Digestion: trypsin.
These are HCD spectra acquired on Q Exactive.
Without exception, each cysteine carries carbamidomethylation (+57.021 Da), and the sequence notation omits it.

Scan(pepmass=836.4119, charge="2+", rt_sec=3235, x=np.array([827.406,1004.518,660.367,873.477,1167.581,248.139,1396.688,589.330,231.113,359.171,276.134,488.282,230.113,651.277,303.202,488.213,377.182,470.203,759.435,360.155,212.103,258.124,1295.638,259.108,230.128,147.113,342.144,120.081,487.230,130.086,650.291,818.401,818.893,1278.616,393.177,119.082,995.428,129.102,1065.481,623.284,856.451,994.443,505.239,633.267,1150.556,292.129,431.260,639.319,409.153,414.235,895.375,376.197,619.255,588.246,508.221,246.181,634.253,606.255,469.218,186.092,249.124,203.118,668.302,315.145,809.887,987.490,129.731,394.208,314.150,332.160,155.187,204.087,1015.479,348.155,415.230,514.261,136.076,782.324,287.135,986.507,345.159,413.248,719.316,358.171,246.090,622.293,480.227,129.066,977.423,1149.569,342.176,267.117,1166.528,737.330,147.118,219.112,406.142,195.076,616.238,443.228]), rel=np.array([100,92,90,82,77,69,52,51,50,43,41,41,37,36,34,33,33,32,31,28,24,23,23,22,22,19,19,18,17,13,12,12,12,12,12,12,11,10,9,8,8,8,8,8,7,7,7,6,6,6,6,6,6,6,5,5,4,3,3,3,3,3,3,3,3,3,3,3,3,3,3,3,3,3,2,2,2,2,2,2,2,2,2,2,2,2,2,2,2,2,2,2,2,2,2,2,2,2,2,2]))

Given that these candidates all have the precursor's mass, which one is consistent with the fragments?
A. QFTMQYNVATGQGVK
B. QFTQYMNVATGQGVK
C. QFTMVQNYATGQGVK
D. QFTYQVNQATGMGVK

The answer is QFTQYMNVATGQGVK, option B. Ion types: b and y; matched: 14 for A, 17 for B, 12 for C and 9 for D.

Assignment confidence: 99%
Assignments:
  120.081 immonium F
  129.102 y1-H2O
  130.086 y1-NH3
  136.076 immonium Y
  147.113 y1
  212.103 TQ-H2O internal
  230.113 TQ internal
  231.113 FT-H2O internal
  246.090 MN internal
  246.181 y2
  248.139 a2
  249.124 FT internal
  258.124 b2-H2O
  259.108 b2-NH3
  276.134 b2
  287.135 TGQ internal
  292.129 QY internal
  303.202 y3
  342.176 GQGV internal
  345.159 MNV internal
  358.171 ATGQ internal
  359.171 b3-H2O
  360.155 b3-NH3
  377.182 b3
  393.177 TQY internal
  409.153 YMN internal
  413.248 y4-H2O
  414.235 y4-NH3
  431.260 y4
  487.230 b4-H2O
  488.213 b4-NH3
  488.282 y5
  505.239 b4
  508.221 YMNV internal
  589.330 y6
  639.319 y12-H2O²⁺
  650.291 b5-H2O
  651.277 b5-NH3
  660.367 y7
  668.302 b5
  759.435 y8
  782.324 b6-NH3
  827.406 prec-H2O²⁺
  856.451 y9-NH3
  873.477 y9
  895.375 b7-H2O
  986.507 y10-H2O
  987.490 y10-NH3
  994.443 b8-H2O
  995.428 b8-NH3
  1004.518 y10
  1065.481 b9-H2O
  1149.569 y11-H2O
  1150.556 y11-NH3
  1166.528 b10-H2O
  1167.581 y11
  1278.616 y12-NH3
  1295.638 y12
  1396.688 y13